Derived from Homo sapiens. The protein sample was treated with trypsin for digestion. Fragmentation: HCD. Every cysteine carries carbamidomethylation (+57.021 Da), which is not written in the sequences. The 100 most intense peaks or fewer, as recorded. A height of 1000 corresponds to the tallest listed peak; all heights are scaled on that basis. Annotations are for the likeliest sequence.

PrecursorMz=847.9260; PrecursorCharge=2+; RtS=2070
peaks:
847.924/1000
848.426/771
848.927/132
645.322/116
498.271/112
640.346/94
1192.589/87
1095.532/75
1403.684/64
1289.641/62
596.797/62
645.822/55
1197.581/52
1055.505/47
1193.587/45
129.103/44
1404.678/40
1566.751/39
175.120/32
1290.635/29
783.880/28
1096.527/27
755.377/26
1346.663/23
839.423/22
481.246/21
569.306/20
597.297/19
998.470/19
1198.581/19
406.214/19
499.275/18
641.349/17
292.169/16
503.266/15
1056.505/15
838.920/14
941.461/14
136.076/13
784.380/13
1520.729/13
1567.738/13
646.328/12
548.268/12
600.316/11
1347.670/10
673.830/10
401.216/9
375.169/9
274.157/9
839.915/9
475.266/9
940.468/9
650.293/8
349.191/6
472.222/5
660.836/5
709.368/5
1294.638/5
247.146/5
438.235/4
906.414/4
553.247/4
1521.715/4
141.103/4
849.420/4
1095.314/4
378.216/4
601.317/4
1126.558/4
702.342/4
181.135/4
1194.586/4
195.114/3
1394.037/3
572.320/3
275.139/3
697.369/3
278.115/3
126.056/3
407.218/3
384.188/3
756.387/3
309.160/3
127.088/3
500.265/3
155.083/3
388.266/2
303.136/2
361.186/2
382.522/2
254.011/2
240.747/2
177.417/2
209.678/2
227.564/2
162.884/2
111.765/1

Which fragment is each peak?
127.088: int GP-CO, 136.076: imm. Y, 155.083: int GP, 175.120: y1+, 195.114: int PP, 274.157: b2-H2O+, 275.139: b2-NH3+, 278.115: int YGG, 292.169: b2+, 309.160: int GGPP, 349.191: b3+, 375.169: int YGGP, 378.216: a4+, 384.188: y3-NH3+, 401.216: y3+, 406.214: b4+, 407.218: b4+ isotope, 481.246: y4-NH3+, 498.271: y4+, 499.275: y4+ isotope, 503.266: b5+, 548.268: y10++, 553.247: int PPGWD, 569.306: y5+, 572.320: a6+, 596.797: y11++, 597.297: y11++ isotope, 600.316: b6+, 601.317: b6+ isotope, 640.346: y6+, 641.349: y6+ isotope, 645.322: y12++, 645.822: y12++ isotope, 646.328: y12++ 2nd isotope, 673.830: y13++, 697.369: b7+, 702.342: y14++, 755.377: y7+, 756.387: y7+ isotope, 783.880: y15++, 784.380: y15++ isotope, 838.920: prec-H2O++, 839.423: prec-NH3++, 847.924: prec++, 848.426: prec++ isotope, 848.927: prec++ 2nd isotope, 940.468: b9+, 941.461: y8+, 998.470: y9+, 1055.505: b10+, 1056.505: b10+ isotope, 1095.532: y10+, 1096.527: y10+ isotope, 1192.589: y11+, 1193.587: y11+ isotope, 1194.586: y11+ 2nd isotope, 1197.581: b12+, 1198.581: b12+ isotope, 1289.641: y12+, 1290.635: y12+ isotope, 1294.638: b13+, 1346.663: y13+, 1347.670: y13+ isotope, 1403.684: y14+, 1404.678: y14+ isotope, 1520.729: b15+, 1566.751: y15+

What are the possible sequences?
KYGGPPPGWDAAPPER
Certainty: confident

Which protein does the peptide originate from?
APOBEC1 complementation factor (A1CF, Q9NQ94), residues 39 to 54.